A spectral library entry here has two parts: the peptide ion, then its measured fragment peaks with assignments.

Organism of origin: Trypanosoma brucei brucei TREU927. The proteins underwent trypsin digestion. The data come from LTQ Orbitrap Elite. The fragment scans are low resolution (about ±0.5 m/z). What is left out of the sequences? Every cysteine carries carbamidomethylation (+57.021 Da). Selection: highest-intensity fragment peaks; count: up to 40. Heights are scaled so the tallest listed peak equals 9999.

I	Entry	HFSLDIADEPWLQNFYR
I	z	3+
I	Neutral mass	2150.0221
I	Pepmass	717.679
# peak_mz|Relative intensity|ion
338.17|1448|y2
485.33|1100|y3 or b4
488.38|1714|
514.41|976|
554.13|1444|
562.48|9999|y8++
563.61|948|
599.38|3886|y4
600.28|1440|
601.44|1658|
623.79|1288|
656.57|1318|b11++
661.35|2900|
662.31|1211|
680.25|1435|
680.98|1255|
689.66|1429|
700.24|2575|
703.79|1391|
709.18|950|
727.42|4067|y5
728.47|1611|y5 iso1
745.61|1391|
771.65|1113|
774.59|983|
777.17|2156|b13++
784.52|1888|b7
819.60|1904|
834.28|1595|y13++ or b14++
840.52|2152|y6
899.53|1551|b8
907.78|3366|b15++
940.38|3222|
941.15|1721|
989.20|1976|b16++
990.39|1091|
1028.56|6035|b9
1029.62|2585|b9 iso1
1123.72|1701|y8
1124.74|1117|y8 iso1
Posterior probability: 0.99

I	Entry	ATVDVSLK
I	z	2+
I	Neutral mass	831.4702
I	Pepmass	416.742
# peak_mz|Relative intensity|ion
130.21|177|
145.02|1088|a2
172.99|2595|b2
175.10|235|
207.17|168|
235.14|432|
254.17|1350|b3-H2O
267.26|177|
315.83|466|
330.88|482|y6++
346.22|171|
347.29|458|y3
348.60|210|
358.85|187|
367.24|422|
378.27|326|
380.65|539|
381.32|958|y7++
382.13|310|
385.50|229|
387.21|485|b4
394.62|234|
398.36|405|
399.24|234|
400.30|252|
403.47|189|
407.82|9999|parent-H2O++
408.91|343|
409.91|389|
446.39|385|y4
468.31|233|b5-H2O
486.27|418|b5
550.63|271|
561.29|1882|y5
562.47|619|y5 iso1
569.42|193|
597.40|430|
660.39|6782|y6
661.50|1412|y6 iso1
686.73|174|
Posterior probability: 0.99

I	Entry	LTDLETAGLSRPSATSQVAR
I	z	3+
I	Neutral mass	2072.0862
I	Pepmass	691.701
# peak_mz|Relative intensity|ion
330.16|1095|b3
359.19|697|
415.30|1099|a4
536.67|2477|y10++
537.36|1223|
556.92|835|
570.26|3398|
571.03|1737|
572.36|979|b5
579.60|1560|b11++
580.38|2854|y11++
613.53|1021|
614.32|867|
627.83|736|
637.09|821|y12++
656.27|707|
660.10|1211|
665.50|6591|y13++
666.34|799|
670.20|718|
680.08|2210|
682.50|1896|
701.00|2766|y14++
701.95|878|
751.58|9184|y15++
807.04|724|y16-H2O++
815.84|3789|y16++
816.54|4668|
863.99|691|
872.82|2534|y17++
900.66|1698|
914.59|1084|b9 or b18++
916.58|3147|y9
917.54|818|y9 iso1
930.22|9999|y18++
931.09|1673|
980.89|1600|y19++
985.85|1640|
986.61|823|
1001.65|767|b10
Posterior probability: 0.99

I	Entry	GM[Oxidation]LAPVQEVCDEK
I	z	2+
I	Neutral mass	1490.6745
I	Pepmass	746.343
# peak_mz|Relative intensity|ion
276.10|584|y2
308.09|666|
318.13|999|b3
325.18|510|
344.26|396|
361.19|980|a4
372.16|359|
389.16|2428|b4
551.25|831|y4
552.34|900|y9++
585.30|411|b6
587.86|416|y10++
595.01|583|
596.04|432|
644.28|978|y11++
650.45|443|y5
673.42|404|
696.74|532|
697.41|952|
702.06|495|
714.45|976|
725.54|434|
727.79|618|
728.78|1167|
729.53|488|
731.69|393|
736.66|1102|
737.79|938|
779.48|590|y6
810.47|648|
907.57|887|y7
908.61|425|y7 iso1
923.64|447|b9-H2O
994.66|410|
1103.59|9999|y9
1104.56|3969|y9 iso1
1174.63|1315|y10
1175.68|568|y10 iso1
1255.72|544|
1287.80|500|y11
Posterior probability: 0.99

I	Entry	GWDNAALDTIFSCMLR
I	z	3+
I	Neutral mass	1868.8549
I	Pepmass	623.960
# peak_mz|Relative intensity|ion
288.23|1338|y2
333.75|790|y5++
407.22|2590|y6++
419.29|2439|y3
473.04|1193|b9++
515.59|835|
520.54|2500|
529.37|1656|b10++
544.27|1299|b5
551.75|950|
571.89|2629|y9++
579.32|1474|y4
580.35|859|
598.24|1741|b6-NH3
599.70|1041|
602.83|1094|b11++
606.46|1071|
609.18|874|
612.99|1026|
614.39|1687|
615.61|2363|
666.39|3000|y5
676.43|912|
711.42|1983|
726.33|828|b13++
728.43|1907|b7
756.88|813|
792.48|1633|
796.40|1838|y6-NH3
804.94|1701|y14-H2O++
806.03|995|
813.41|9999|y6
814.40|4780|y6 iso1
815.21|1489|
848.69|1018|b15++
926.42|1854|y7 or b9-H2O
927.53|2370|
945.42|1139|
1057.67|2676|b10
1058.71|737|b10 iso1
Posterior probability: 0.99